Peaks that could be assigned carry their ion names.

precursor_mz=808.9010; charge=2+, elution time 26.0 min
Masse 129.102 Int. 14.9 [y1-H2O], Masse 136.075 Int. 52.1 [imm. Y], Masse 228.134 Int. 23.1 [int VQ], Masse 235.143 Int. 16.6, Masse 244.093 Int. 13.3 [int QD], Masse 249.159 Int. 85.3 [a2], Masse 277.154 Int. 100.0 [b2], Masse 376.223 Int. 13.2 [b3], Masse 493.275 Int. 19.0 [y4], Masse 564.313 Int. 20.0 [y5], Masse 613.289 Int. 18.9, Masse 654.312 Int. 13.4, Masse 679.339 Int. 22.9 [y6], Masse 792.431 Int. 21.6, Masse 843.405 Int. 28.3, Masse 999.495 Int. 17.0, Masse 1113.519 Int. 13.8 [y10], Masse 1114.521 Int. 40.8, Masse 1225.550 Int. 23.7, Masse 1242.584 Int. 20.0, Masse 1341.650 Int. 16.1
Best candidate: IYVQDGVYDAFAQK
Est. probability: 90%
Modified residues: none; Theoretical neutral mass: 1615.7882 Da; Backbone bonds with an ion: 6 of 13; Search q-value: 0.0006; Neutral mass: 1615.787 Da; Stretches of unproven order: I1-Y2, D5-Y8, F11-K14

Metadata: The sample: material: biological traces on historical clothing; extract: SDS-PAGE single band, trypsin digest. Peptides were produced with trypsin as the protease. What were the spectra measured on? Orbitrap Astral.